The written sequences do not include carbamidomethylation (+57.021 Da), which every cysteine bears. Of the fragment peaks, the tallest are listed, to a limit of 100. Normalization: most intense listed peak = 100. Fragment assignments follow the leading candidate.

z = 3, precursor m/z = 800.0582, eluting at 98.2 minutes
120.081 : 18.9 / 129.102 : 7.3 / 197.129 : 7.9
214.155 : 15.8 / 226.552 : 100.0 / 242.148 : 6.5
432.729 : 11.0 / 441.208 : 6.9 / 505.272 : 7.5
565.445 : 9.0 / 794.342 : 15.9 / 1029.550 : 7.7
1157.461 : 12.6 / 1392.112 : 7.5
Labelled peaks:
* 794.342 = y6
* 1157.461 = y9 +DTF
* 242.148 = b2 +QL
* 1029.550 = b10
* 129.102 = y1-H2O
* 214.155 = a2
* 441.208 = int. PSGAQ
* 120.081 = imm(F)
Suggested sequence: QLPSGAQVTFLVDTFECTQEK
P(correct): 0.60
Close rivals: none close

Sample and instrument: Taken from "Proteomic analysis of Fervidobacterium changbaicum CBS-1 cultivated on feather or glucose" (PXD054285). The material is from Fervidobacterium changbaicum. The sample: strain: CBS-1; genome: CP026721. Digestion of the proteins employed trypsin. Spectra from Orbitrap Exploris 480.